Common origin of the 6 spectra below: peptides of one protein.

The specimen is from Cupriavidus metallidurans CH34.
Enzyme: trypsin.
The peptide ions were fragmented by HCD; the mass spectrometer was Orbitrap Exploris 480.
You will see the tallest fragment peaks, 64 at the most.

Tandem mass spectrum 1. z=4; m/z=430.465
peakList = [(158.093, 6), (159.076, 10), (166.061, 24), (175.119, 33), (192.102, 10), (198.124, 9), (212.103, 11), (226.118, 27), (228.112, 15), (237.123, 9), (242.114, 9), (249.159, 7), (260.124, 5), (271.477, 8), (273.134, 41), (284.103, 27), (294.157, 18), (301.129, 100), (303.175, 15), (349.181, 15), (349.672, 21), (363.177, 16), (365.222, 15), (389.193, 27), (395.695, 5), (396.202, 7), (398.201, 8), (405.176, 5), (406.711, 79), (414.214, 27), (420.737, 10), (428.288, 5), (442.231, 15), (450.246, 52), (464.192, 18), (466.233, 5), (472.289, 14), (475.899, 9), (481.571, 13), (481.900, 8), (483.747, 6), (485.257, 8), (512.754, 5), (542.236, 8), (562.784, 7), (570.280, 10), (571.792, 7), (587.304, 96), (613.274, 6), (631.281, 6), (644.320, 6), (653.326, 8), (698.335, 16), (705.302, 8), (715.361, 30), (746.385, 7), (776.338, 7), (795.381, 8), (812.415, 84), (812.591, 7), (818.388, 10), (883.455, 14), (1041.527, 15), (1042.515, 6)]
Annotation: 158.093: y1-NH3 | 159.076: int TG | 175.119: y1 | 198.124: int PQ-CO | 226.118: int PQ | 242.114: int TGT-H2O | 249.159: a2 | 260.124: int TGT | 271.477: y6 3+ | 273.134: int YH-CO | 294.157: y4 2+ | 301.129: int YH | 303.175: y2 | 349.672: y5-NH3 2+ | 363.177: int PQH | 396.202: b3-H2O | 398.201: y6-NH3 2+ | 406.711: y6 2+ | 414.214: b3 | 442.231: y7 2+ | 450.246: y3 | 464.192: int YHY | 481.571: y12 3+ | 483.747: y8-H2O 2+ | 512.754: y9-NH3 2+ | 562.784: y10-H2O 2+ | 570.280: y4-NH3 | 571.792: y10 2+ | 587.304: y4 | 644.320: y11-H2O 2+ | 653.326: y11 2+ | 698.335: y5-NH3 | 715.361: y5 | 795.381: y6-NH3 | 812.415: y6 | 818.388: b7-H2O | 883.455: y7 | 1041.527: y9
Top candidate: LYHYTGTAPQHFQR
Probability: 0.99

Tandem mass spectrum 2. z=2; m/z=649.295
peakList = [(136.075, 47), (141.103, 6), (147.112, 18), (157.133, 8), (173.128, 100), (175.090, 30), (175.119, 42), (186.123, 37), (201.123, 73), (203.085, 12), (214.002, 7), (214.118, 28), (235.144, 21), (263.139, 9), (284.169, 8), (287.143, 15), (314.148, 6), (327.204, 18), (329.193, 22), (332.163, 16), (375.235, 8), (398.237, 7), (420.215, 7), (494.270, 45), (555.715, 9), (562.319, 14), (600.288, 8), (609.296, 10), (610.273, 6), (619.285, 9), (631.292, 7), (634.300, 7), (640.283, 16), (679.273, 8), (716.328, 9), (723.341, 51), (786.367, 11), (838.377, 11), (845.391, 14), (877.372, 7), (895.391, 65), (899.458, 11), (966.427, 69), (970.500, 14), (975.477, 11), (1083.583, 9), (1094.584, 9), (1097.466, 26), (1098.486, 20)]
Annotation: 136.075: immonium Y | 173.128: a2 | 175.090: int MA-CO | 175.119: y1 | 201.123: b2 | 203.085: int MA | 235.144: int YV-CO | 263.139: int YV | 314.148: b3-H2O | 332.163: b3 | 494.270: y4 | 609.296: y5 | 640.283: precursor-H2O 2+ | 723.341: y7 | 838.377: y8 | 877.372: y9-H2O | 895.391: y9 | 966.427: y10 | 1097.466: y11
Top candidate: SLMAGDGGDGYVR
Probability: 0.99

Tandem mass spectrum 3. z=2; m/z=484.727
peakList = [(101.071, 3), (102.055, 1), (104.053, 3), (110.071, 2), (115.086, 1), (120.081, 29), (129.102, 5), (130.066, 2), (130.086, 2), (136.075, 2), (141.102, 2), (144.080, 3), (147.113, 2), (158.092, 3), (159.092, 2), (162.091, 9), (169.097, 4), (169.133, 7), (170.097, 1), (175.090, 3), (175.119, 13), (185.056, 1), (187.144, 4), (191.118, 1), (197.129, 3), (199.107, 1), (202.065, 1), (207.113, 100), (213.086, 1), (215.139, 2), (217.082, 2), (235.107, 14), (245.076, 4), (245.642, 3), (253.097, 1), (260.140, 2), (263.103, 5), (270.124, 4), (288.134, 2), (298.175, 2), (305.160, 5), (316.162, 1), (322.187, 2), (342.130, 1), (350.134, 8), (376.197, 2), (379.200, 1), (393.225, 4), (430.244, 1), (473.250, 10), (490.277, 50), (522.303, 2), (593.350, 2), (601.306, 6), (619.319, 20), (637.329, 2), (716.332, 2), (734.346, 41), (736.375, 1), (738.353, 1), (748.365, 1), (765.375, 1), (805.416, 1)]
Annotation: 102.055: immonium E | 120.081: immonium F | 141.102: int PA-CO | 158.092: y1-NH3 | 169.097: int PA | 175.119: y1 | 207.113: a2 | 217.082: int DE-CO | 235.107: b2 | 245.076: int DE | 245.642: y4 2+ | 263.103: int FD | 305.160: y2-NH3 | 322.187: y2 | 342.130: int DEP | 350.134: b3 | 376.197: y3-NH3 | 393.225: y3 | 473.250: y4-NH3 | 490.277: y4 | 601.306: y5-H2O | 619.319: y5 | 716.332: y6-H2O | 734.346: y6
Top candidate: SFDEPAFR
Probability: 0.99

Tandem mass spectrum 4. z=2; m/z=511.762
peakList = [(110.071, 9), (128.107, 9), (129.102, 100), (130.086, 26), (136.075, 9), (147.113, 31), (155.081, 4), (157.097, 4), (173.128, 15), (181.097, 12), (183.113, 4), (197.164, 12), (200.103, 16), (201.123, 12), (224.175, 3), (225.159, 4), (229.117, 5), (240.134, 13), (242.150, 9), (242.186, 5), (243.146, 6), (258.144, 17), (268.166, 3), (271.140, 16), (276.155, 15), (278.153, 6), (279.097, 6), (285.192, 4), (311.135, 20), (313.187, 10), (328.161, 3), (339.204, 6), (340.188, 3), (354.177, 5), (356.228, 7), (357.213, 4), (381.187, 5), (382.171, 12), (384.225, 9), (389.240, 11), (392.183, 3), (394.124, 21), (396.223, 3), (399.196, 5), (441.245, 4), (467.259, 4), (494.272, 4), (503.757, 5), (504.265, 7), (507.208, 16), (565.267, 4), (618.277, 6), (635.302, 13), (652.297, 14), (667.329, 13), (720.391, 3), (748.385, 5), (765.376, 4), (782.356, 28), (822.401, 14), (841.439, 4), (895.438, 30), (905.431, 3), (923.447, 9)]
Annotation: 129.102: y1-H2O | 130.086: y1-NH3 | 147.113: y1 | 173.128: a2 | 183.113: b2-H2O | 201.123: b2 | 240.134: b3-H2O | 258.144: b3 | 278.153: y2 | 565.267: y5 | 652.297: y6 | 765.376: y7 | 822.401: y8 | 905.431: y9-H2O | 923.447: y9
Top candidate: VTGLSGTEMK
Probability: 0.99

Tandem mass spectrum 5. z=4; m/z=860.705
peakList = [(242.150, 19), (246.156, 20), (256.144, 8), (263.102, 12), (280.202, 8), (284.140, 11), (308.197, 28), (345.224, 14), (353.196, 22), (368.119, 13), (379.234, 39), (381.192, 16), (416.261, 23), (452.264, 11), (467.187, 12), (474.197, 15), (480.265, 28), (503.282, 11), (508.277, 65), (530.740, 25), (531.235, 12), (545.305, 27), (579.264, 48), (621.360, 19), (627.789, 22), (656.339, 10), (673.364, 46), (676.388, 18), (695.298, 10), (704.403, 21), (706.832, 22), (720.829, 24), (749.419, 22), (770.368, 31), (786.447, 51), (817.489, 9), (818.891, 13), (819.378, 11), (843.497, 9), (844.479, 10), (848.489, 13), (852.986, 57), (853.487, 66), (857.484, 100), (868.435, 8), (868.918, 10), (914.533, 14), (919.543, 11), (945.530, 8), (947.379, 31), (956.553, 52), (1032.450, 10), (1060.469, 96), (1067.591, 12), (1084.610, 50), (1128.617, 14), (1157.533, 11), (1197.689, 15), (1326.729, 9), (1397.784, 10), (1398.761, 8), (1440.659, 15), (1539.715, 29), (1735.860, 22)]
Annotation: 242.150: int IQ | 246.156: y2 | 256.144: int PW-CO | 284.140: int PW | 308.197: int LPP | 345.224: y3 | 368.119: b3 | 379.234: int PPIA | 381.192: int PPW | 416.261: y4 | 467.187: b4 | 474.197: b8 2+ | 508.277: int PPIAE | 530.740: b9 2+ | 545.305: y5 | 579.264: b10 2+ | 621.360: int PPIAEI | 627.789: b11 2+ | 656.339: y6-NH3 | 673.364: y6 | 695.298: b6 | 720.829: b12 2+ | 770.368: b13 2+ | 786.447: y7 | 818.891: b14 2+ | 844.479: y16-NH3 2+ | 852.986: y16 2+ | 853.487: y16 2+ M+1 | 857.484: y8 | 868.435: b15 2+ | 947.379: b8 | 956.553: y9 | 1060.469: b9 | 1067.591: y10-NH3 | 1084.610: y10 | 1157.533: b10 | 1197.689: y11 | 1326.729: y12 | 1397.784: y13 | 1440.659: b12 | 1539.715: b13 | 1735.860: b15
Top candidate: DDHVLDHDLPPWVPVPPIAEIQVALQEAVAR
Probability: 0.99

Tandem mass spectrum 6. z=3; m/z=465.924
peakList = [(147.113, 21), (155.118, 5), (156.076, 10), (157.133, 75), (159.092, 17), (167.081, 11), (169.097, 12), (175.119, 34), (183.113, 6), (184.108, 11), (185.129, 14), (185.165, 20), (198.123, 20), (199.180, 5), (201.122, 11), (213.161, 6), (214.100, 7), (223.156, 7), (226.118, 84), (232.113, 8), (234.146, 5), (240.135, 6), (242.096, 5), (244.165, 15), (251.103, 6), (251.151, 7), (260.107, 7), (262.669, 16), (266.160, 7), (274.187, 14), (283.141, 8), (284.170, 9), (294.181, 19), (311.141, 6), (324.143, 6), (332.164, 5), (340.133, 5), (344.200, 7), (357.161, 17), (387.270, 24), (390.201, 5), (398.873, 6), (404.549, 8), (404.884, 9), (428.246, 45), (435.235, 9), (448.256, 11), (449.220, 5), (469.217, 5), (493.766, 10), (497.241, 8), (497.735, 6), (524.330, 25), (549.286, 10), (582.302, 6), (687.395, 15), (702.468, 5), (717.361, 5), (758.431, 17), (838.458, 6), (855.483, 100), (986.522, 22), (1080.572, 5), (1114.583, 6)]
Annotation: 157.133: a2 | 169.097: int PA | 175.119: y1 | 185.129: b2 | 185.165: int LV-CO | 198.123: int PQ-CO | 213.161: int LV | 223.156: int HL-CO | 226.118: int PQ | 232.113: int QM-CO | 251.151: int HL | 260.107: int QM | 262.669: y4 2+ | 274.187: y2 | 344.200: y5 2+ | 357.161: int PQM | 387.270: y3 | 404.549: y10 3+ | 404.884: y10 3+ M+1 | 428.246: y7 2+ | 469.217: int PAYH | 493.766: y8 2+ | 524.330: y4 | 549.286: y9-NH3 2+ | 582.302: int PAYHL | 687.395: y5 | 758.431: y6 | 838.458: y7-NH3 | 855.483: y7 | 986.522: y8 | 1114.583: y9
Top candidate: ALPQMPAYHLVR
Probability: 0.99

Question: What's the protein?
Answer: AMP nucleosidase (amn, Q1LAT2).

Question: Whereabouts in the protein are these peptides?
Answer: LYHYTGTAPQHFQR (198-211), SLMAGDGGDGYVR (231-243), ALPQMPAYHLVR (267-278), DDHVLDHDLPPWVPVPPIAEIQVALQEAVAR (338-368), VTGLSGTEMK (369-378), SFDEPAFR (489-496).

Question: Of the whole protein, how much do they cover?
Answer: Coverage: 88 of 496 residues, 18%.